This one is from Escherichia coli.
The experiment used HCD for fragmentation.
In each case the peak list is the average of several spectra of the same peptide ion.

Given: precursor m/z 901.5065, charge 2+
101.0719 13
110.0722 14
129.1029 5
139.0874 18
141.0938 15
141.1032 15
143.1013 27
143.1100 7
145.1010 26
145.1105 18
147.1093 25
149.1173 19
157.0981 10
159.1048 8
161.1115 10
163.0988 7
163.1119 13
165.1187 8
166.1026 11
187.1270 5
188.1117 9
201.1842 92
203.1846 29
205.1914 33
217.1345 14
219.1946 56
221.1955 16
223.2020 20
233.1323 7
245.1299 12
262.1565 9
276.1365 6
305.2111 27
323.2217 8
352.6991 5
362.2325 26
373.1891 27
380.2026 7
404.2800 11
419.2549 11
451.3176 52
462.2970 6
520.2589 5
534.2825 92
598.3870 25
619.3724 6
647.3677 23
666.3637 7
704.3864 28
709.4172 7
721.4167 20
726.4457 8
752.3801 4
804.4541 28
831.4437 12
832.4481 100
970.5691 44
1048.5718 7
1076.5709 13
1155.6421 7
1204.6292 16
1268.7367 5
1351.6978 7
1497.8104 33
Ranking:
  [iTRAQ8plex]-GGDLGQPFQFK[iTRAQ8plex] [0.99]
PTMs: an iTRAQ 8-plex tag on the N-terminus and an iTRAQ 8-plex tag on K11 | Formula: C69[13C]14H128N20[15N]2O22 | Monoisotopic mass: 1800.9984 Da | Intensity explained: 46% | Backbone bonds with an ion: 9 of 10 | Protein match: Nucleotide-binding protein YajQ (yajQ, P0A8E7) | Location: 149-159 | Order not fixed by the main ion series: P7-F8
Assigned peaks:
101.0719 13 immonium Q
110.0722 14 unassigned
129.1029 5 unassigned
139.0874 18 unassigned
141.0938 15 unassigned
141.1032 15 unassigned
143.1013 27 unassigned
143.1100 7 unassigned
145.1010 26 unassigned
145.1105 18 unassigned
147.1093 25 unassigned
149.1173 19 unassigned
157.0981 10 unassigned
159.1048 8 unassigned
161.1115 10 unassigned
163.0988 7 unassigned
163.1119 13 unassigned
165.1187 8 unassigned
166.1026 11 unassigned
187.1270 5 unassigned
188.1117 9 unassigned
201.1842 92 unassigned
203.1846 29 unassigned
205.1914 33 unassigned
217.1345 14 unassigned
219.1946 56 unassigned
221.1955 16 unassigned
223.2020 20 unassigned
233.1323 7 unassigned
245.1299 12 unassigned
262.1565 9 unassigned
276.1365 6 unassigned
305.2111 27 whole tag
323.2217 8 unassigned
352.6991 5 unassigned
362.2325 26 b1+
373.1891 27 internal QPF
380.2026 7 unassigned
404.2800 11 unassigned
419.2549 11 b2+
451.3176 52 y1+
462.2970 6 unassigned
520.2589 5 internal PFQF
534.2825 92 b3+
598.3870 25 y2+
619.3724 6 a4+
647.3677 23 b4+
666.3637 7 unassigned
704.3864 28 b5+
709.4172 7 y3-NH3+
721.4167 20 unassigned
726.4457 8 y3+
752.3801 4 unassigned
804.4541 28 a6+
831.4437 12 unassigned
832.4481 100 b6+
970.5691 44 y5+
1048.5718 7 a8+
1076.5709 13 b8+
1155.6421 7 y7+
1204.6292 16 b9+
1268.7367 5 y8+
1351.6978 7 b10+
1497.8104 33 unassigned